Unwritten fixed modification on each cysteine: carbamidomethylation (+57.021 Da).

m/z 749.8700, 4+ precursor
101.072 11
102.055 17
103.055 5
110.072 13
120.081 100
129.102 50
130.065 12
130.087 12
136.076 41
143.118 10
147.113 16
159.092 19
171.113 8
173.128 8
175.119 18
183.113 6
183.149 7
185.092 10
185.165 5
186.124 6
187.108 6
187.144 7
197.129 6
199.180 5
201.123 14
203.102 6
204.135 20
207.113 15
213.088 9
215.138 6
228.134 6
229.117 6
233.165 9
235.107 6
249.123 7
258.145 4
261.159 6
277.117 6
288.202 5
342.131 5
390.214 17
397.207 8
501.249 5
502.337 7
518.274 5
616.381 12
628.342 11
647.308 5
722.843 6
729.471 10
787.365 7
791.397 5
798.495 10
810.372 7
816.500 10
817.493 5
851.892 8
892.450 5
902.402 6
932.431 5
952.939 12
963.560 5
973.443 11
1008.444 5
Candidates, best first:
1) KLFIGGLSFETTEESLRN(+0.98)YYEQWGK, 99%
Theoretical neutral mass: 2995.4604 Da | Intensity explained: 79% | Backbone bonds with an ion: 17 of 24 | Protein match: Heterogeneous nuclear ribonucleoproteins A2/B1 (HNRNPA2B1, P22626) | Position in protein: 22-46
What each peak is: 101.072 = immonium Q, 102.055 = immonium E, 120.081 = immonium F, 129.102 = y1-H2O, 130.087 = y1-NH3, 136.076 = immonium Y, 143.118 = internal IG-CO, 147.113 = y1, 159.092 = immonium W, 171.113 = internal IG, 173.128 = internal LS-CO, 183.113 = internal LS-H2O, 185.092 = internal TT-H2O, 186.124 = b3-H2O++, 187.108 = y2-NH3, 201.123 = internal LS, 203.102 = internal TT, 204.135 = y2, 207.113 = internal SF-CO, 228.134 = internal IGG, 233.165 = internal LF-CO, 235.107 = internal SF, 249.123 = internal FE-CO, 258.145 = internal GLS, 261.159 = internal LF, 277.117 = internal FE, 390.214 = y3, 501.249 = y4-NH3, 502.337 = b4, 518.274 = y4, 616.381 = b6, 647.308 = y5, 722.843 = y11++, 729.471 = b7, 787.365 = y12++, 798.495 = b8-H2O, 810.372 = y6, 816.500 = b8, 851.892 = y13++, 902.402 = y14++, 952.939 = y15++, 963.560 = b9, 973.443 = y7, 1008.444 = y16-H2O++

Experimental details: Species: Homo sapiens. Sample conditions: material: peripheral blood mononuclear cells; treatment: inflammatory stimulation; extract: nuclear proteins; method: Q Exactive LC-MS/MS. Cleaved with trypsin. Fragmented using HCD.